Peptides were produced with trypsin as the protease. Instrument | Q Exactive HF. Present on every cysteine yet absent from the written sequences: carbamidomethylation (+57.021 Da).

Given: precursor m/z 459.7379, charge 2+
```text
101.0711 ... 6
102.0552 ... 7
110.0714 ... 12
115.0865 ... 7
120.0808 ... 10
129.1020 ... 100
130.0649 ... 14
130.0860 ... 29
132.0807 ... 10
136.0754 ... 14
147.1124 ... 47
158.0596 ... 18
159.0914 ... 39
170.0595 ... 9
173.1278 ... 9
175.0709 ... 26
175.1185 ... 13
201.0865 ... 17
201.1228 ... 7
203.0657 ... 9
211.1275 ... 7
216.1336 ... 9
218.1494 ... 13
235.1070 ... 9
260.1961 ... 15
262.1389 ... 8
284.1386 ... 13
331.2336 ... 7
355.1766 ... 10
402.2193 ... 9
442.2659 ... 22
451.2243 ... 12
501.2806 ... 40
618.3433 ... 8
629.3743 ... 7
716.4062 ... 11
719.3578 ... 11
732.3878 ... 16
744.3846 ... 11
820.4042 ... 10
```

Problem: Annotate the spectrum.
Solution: y1+ = 147.1124, y2+ = 262.1389, y5+ = 618.3433, y6+ = 732.3878, y1-H2O+ = 129.1020, y1-NH3+ = 130.0860, precursor-NH3++ = 451.2243, Imm-W = 159.0914

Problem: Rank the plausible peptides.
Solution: WNDLKDK
Match confidence: 95%

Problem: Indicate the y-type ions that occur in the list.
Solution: y1, y2, y5 and y6.

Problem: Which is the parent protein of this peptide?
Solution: Spectrin alpha chain, non-erythrocytic 1-like (LOC116308157, A0A6P8J9G7, Actinia tenebrosa), residues 875 to 881.

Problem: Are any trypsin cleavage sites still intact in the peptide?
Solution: 1 missed: after K5.